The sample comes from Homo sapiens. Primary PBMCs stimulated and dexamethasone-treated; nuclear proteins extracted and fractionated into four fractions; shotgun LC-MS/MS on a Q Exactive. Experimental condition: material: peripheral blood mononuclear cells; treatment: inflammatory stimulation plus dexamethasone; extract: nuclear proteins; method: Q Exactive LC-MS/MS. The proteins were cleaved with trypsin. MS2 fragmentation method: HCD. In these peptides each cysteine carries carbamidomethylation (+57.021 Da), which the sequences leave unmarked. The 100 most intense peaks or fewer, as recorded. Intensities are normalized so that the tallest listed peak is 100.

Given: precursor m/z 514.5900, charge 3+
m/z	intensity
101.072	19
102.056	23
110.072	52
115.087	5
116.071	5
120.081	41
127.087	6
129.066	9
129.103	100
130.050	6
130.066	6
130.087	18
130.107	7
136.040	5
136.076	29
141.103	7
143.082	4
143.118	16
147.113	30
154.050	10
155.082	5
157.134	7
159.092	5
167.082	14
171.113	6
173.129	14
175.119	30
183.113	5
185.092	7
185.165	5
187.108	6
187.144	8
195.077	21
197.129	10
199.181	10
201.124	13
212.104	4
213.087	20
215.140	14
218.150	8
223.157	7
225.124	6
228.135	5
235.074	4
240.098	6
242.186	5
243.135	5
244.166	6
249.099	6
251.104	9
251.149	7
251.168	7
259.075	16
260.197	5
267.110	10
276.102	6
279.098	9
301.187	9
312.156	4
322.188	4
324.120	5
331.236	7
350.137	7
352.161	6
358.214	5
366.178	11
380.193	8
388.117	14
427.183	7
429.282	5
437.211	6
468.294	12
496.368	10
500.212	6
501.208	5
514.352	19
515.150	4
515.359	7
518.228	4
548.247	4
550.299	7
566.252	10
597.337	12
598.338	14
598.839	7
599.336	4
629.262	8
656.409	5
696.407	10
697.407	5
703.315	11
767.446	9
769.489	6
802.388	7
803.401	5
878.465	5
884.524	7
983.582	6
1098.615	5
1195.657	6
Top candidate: QM[Oxidation]ELEQAVEHIAK (good)
Monoisotopic mass: 1540.7555 Da
Precursor mass error: -4.8 ppm
Matched intensity: 39%
Taxon: Homo sapiens
Precursor neutral mass: 1540.748 Da
Residues the ladder does not order: Q1-M2, E3-L4, E5-Q6
Fragment assignments:
| m/z | ion |
|---|---|
| 101.072 | a1 |
| 102.056 | imm. E |
| 110.072 | imm. H |
| 129.103 | y1-H2O |
| 130.087 | y1-NH3 |
| 147.113 | y1 |
| 201.124 | y2-NH3 |
| 212.104 | b2-CH4SO |
| 218.150 | y2 |
| 259.075 | b2-NH3 |
| 276.102 | b2 |
| 322.188 | int(HIA) |
| 331.236 | y3 |
| 366.178 | int(VEH) |
| 380.193 | int(EHI) |
| 388.117 | b3-NH3 |
| 468.294 | y4 |
| 501.208 | b4-NH3 |
| 518.228 | b4 |
| 597.337 | y5 |
| 629.262 | b5-H2O |
| 696.407 | y6 |
| 697.407 | y6 M+1 |
| 767.446 | y7 |
| 878.465 | y8-NH3 |